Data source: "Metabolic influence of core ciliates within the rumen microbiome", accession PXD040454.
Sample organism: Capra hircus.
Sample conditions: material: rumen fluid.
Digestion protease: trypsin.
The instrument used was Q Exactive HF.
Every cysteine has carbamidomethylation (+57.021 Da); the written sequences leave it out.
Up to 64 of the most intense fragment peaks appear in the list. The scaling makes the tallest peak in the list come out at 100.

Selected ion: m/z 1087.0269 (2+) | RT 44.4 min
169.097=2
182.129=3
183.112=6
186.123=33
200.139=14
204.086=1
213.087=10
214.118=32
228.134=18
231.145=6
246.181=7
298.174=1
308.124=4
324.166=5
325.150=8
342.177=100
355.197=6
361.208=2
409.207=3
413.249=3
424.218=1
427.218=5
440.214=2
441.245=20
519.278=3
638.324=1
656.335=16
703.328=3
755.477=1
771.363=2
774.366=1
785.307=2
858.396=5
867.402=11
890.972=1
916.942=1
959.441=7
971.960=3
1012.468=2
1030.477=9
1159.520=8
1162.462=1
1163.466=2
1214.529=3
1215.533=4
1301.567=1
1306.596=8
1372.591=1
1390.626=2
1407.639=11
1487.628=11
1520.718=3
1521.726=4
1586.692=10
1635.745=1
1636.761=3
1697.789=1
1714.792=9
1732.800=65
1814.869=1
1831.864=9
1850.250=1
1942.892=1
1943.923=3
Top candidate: NVQVPDITFEATSDHSADVK
Estimated confidence: 0.99
Alternatives: none close
Modified residues: none
Molecular formula: C93H145N25O35
Monoisotopic mass: 2172.0335 Da
Matched intensity: 82%
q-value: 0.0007
Protein: Lipid-binding serum glycoprotein N-terminal domain-containing protein (LOC102170799, A0A452FIU2)
Residues whose order the peaks leave open: N1-V2, S16-A17, V19-K20
Peak identities: 186.123 [a2], 200.139 [int(VQ-CO)], 213.087 [int(PD)], 214.118 [b2], 228.134 [int(VQ)], 246.181 [y2], 324.166 [b3-H2O], 325.150 [b3-NH3], 342.177 [b3], 361.208 [y3], 413.249 [a4], 424.218 [b4-NH3], 427.218 [int(PDIT)], 440.214 [int(QVPD)], 441.245 [b4], 519.278 [y5], 638.324 [y6-H2O], 656.335 [y6], 703.328 [int(PDITFE)], 771.363 [y7], 858.396 [y8], 959.441 [y9], 971.960 [y18-NH3++], 1012.468 [y10-H2O], 1030.477 [y10], 1159.520 [y11], 1306.596 [y12], 1407.639 [y13], 1520.718 [y14], 1521.726 [y14 13C], 1635.745 [y15], 1636.761 [b15-H2O], 1714.792 [y16-H2O], 1732.800 [y16], 1831.864 [y17], 1942.892 [y18-NH3]